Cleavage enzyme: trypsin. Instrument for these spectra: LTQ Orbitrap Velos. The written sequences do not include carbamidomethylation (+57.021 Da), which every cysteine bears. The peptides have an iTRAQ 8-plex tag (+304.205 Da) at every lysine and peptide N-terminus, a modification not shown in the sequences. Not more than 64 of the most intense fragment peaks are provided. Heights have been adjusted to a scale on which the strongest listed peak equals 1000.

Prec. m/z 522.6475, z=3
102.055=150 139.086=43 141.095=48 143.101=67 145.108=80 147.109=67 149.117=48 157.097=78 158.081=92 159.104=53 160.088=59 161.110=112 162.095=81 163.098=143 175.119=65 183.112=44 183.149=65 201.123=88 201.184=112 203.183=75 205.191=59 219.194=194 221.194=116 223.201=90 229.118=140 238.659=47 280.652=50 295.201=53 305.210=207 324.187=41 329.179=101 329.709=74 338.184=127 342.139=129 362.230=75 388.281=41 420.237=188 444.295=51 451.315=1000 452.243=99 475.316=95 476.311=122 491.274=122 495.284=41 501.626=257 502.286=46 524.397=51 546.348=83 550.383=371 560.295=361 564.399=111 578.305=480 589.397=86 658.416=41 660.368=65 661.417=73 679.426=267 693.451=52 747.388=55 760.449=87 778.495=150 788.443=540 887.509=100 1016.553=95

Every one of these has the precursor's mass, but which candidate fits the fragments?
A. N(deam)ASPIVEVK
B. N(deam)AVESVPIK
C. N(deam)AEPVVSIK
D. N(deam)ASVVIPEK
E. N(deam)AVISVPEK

The peptide is N(deam)ASPIVEVK (A). Match counts for b and y ions: 10 for A, 4 for B, 4 for C, 4 for D and 3 for E.

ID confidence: confident, 99%
Fragment annotation:
451.315	y1
550.383	y2
679.426	y3
778.495	y4
420.237	b1
491.274	b2
578.305	b3
788.443	b5
887.509	b6
1016.553	b7
661.417	y3-H2O
560.295	b3-H2O
760.449	a5
201.123	internal VE-CO
229.118	internal VE
102.055	imm. E
305.210	tag ion